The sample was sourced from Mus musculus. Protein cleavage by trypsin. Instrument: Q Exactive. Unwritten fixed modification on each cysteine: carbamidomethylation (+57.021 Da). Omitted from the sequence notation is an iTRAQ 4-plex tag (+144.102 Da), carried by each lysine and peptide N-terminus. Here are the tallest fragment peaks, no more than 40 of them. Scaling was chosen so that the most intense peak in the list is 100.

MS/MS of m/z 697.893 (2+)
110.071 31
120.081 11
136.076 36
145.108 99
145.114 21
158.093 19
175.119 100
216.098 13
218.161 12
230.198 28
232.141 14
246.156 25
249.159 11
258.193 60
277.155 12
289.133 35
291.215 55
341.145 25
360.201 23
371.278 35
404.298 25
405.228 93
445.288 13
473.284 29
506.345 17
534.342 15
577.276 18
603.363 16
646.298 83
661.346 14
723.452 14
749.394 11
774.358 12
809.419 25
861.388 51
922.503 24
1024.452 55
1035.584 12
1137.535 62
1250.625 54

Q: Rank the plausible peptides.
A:
1. SQLITMTVTTR | near certain, 99%

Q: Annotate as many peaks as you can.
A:
y1: 175.119
cleaved tag: 145.108
b3: 473.284
y7: 809.419
y8: 922.503
b2: 360.201
y1-NH3: 158.093
b1: 232.141
a3: 445.288
y9: 1035.584

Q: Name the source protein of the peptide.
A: Calcium-activated chloride channel regulator 3A-1 (Clca3a1, Q9QX15), residues 577 to 587; number of other genes with the same peptide: 1.

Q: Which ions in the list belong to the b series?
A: b1, b2 and b3.